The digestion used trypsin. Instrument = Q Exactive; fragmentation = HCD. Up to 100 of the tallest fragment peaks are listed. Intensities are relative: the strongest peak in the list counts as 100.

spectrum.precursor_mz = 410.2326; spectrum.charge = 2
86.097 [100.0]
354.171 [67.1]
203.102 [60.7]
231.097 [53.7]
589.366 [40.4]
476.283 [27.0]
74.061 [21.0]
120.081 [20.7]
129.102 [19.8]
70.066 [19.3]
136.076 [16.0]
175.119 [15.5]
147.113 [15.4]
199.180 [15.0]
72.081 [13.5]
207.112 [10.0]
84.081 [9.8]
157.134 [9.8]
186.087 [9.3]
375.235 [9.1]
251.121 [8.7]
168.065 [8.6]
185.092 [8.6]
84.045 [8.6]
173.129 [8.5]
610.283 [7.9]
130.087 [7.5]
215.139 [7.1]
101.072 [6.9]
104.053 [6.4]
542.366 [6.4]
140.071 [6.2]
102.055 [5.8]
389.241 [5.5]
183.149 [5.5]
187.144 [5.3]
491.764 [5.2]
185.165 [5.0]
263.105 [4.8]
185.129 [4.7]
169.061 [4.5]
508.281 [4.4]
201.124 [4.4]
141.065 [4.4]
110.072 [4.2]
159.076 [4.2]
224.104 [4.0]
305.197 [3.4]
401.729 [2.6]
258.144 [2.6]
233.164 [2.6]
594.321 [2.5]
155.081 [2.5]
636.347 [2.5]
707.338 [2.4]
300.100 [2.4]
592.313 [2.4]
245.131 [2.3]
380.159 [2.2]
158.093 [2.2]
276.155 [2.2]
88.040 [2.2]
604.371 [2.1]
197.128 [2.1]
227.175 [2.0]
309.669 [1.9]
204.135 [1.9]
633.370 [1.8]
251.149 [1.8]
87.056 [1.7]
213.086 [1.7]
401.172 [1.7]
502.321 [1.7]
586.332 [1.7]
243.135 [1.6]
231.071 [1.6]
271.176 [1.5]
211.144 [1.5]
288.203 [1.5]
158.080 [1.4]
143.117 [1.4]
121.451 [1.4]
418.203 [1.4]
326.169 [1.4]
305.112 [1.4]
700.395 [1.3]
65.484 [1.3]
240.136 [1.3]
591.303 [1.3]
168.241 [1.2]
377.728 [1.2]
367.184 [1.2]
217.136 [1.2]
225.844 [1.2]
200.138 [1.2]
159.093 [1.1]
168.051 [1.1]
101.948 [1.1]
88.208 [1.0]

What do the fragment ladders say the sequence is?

Precursor neutral mass is 818.451 Da (m/z 410.2326, charge state 2+).

y fragments, read from the C-terminus, starting with one water and one proton (19.018):
y1 175.119: +156.101 = R
y2 288.203: +113.084 = L/I
y3 375.235: +87.032 = S
y4 476.283: +101.048 = T
y5 589.366: +113.083 = L/I
Taking the last y ion from MH+ leaves 230.09 = a gap that may be E + T, or M + V (this step gives no order)

Result: {230.09}LTSLR, incomplete where a mass is shown. Leu and Ile weigh the same, so both are written L.

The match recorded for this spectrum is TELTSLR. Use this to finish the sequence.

TE accounts for the 230.09 gap (calc. 230.090).
Total: 818.450 Da calculated, 818.451 Da from the precursor.

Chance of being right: 98%
Ions assigned:
| m/z | ion |
|---|---|
| 86.097 | Imm-L/I |
| 203.102 | a2 |
| 231.097 | b2 |
| 589.366 | y5 |
| 476.283 | y4 |
| 74.061 | a1 |
| 175.119 | y1 |
| 375.235 | y3 |
| 84.045 | Imm-E-H2O |
| 173.129 | int. SL-CO |
| 215.139 | int. LT |
| 102.055 | Imm-E |
| 187.144 | int. LT-CO |
| 201.124 | int. SL |
| 158.093 | y1-NH3 |
| 197.128 | int. LT-H2O |
| 213.086 | b2-H2O |
| 243.135 | int. EL |
| 271.176 | y2-NH3 |
| 288.203 | y2 |
| 326.169 | b3-H2O |
| 700.395 | y6-H2O |